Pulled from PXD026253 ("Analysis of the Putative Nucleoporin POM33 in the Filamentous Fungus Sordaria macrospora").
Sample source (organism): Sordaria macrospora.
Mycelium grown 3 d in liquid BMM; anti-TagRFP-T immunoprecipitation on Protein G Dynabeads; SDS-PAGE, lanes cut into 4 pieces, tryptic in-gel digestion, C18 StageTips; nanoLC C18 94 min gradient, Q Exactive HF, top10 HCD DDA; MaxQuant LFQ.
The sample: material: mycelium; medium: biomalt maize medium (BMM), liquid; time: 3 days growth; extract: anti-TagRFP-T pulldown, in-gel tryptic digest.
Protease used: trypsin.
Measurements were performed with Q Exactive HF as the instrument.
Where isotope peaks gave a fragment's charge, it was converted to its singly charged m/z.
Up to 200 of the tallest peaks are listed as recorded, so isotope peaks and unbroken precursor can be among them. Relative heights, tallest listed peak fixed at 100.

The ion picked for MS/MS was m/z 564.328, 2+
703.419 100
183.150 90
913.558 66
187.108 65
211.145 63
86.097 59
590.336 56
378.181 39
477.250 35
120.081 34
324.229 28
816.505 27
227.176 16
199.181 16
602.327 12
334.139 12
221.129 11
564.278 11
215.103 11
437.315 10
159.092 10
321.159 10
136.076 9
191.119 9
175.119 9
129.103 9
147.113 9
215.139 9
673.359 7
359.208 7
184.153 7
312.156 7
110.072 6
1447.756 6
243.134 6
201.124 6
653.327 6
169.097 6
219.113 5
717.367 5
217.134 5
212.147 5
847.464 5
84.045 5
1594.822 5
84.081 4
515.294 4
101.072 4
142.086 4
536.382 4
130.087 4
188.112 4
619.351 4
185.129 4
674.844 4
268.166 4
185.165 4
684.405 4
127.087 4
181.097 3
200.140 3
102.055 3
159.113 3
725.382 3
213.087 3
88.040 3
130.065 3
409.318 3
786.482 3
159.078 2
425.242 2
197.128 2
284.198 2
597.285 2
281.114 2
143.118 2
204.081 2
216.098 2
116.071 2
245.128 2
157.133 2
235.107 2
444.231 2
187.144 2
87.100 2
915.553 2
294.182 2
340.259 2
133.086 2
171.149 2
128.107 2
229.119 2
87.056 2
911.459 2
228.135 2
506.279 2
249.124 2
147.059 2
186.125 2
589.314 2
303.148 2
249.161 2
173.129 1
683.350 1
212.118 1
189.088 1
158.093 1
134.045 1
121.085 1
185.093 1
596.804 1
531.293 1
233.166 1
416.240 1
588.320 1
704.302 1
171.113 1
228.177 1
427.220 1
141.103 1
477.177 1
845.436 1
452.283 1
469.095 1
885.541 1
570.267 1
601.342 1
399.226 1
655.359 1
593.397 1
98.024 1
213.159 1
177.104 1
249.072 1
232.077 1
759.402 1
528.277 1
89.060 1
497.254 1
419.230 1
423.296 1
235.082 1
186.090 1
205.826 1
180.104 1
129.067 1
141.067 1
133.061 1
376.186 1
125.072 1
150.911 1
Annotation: 84.081 [immonium K-NH3], 86.097 [immonium L/I], 87.100 [immonium L/I 13C], 88.040 [a1], 129.103 [y1-H2O], 130.087 [y1-NH3], 147.113 [y1], 183.150 [int(PI-CO)], 184.153 [int(PI-CO) 13C], 185.165 [int(LV-CO)], 187.108 [a2], 188.112 [a2 13C], 197.128 [int(VP)], 199.181 [int(II-CO)], 204.081 [int(GC[Propionamide]-CO)], 211.145 [int(PI)], 212.147 [int(PI) 13C], 213.159 [int(LV)], 215.103 [b2], 227.176 [int(II)], 228.177 [int(II) 13C], 232.077 [int(GC[Propionamide])], 303.148 [y2-H2O], 312.156 [b3], 321.159 [y2], 324.229 [int(PII)], 340.259 [int(IIL)], 378.181 [y3], 423.296 [int(VPII)], 425.242 [b4], 437.315 [int(PIIL)], 444.231 [int(LVGC[Propionamide])], 477.250 [y4], 536.382 [int(PIILV)], 590.336 [y5], 703.419 [y6], 816.505 [y7], 913.558 [y8]
ID: DVPIILVGC[Propionamide]K [0.90]
Monoisotopic mass: 1126.6420 Da
Bond coverage: 8 of 9
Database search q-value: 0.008